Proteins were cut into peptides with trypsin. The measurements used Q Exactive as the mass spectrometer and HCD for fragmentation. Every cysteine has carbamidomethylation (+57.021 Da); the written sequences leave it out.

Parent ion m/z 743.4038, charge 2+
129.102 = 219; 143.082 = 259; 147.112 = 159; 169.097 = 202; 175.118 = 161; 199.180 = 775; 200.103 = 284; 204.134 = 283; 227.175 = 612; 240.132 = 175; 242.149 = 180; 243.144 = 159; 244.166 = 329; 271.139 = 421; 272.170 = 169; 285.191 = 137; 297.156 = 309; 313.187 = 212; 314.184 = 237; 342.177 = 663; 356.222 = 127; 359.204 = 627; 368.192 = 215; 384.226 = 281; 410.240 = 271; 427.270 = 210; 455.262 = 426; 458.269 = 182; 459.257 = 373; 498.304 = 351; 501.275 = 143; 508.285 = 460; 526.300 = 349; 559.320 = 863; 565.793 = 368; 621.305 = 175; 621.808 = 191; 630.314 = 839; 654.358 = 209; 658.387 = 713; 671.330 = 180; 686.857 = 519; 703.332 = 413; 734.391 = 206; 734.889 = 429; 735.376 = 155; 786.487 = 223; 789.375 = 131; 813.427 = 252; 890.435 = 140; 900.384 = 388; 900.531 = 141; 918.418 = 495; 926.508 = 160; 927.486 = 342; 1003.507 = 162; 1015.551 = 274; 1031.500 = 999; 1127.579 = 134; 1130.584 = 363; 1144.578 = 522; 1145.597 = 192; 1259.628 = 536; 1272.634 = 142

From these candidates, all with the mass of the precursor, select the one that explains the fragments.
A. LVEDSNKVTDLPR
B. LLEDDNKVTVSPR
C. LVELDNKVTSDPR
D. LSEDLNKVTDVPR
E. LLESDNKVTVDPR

LLEDDNKVTVSPR, choice B. Matched b and y fragment ions: 4 for A, 19 for B, 5 for C, 3 for D and 9 for E.

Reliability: probable
Peak identities:
| m/z | ion |
|---|---|
| 175.118 | y1 |
| 199.180 | a2 |
| 227.175 | b2 |
| 243.144 | internal-NK |
| 272.170 | y2 |
| 342.177 | y3-NH3 |
| 356.222 | b3 |
| 359.204 | y3 |
| 458.269 | y4 |
| 508.285 | y9 2+ |
| 559.320 | y5 |
| 565.793 | y10 2+ |
| 621.305 | y11-H2O 2+ |
| 621.808 | y11-NH3 2+ |
| 630.314 | y11 2+ |
| 658.387 | y6 |
| 686.857 | y12 2+ |
| 734.391 | precursor-H2O 2+ |
| 734.889 | precursor-NH3 2+ |
| 786.487 | y7 |
| 900.531 | y8 |
| 927.486 | b8 |
| 1015.551 | y9 |
| 1127.579 | b10 |
| 1130.584 | y10 |
| 1259.628 | y11 |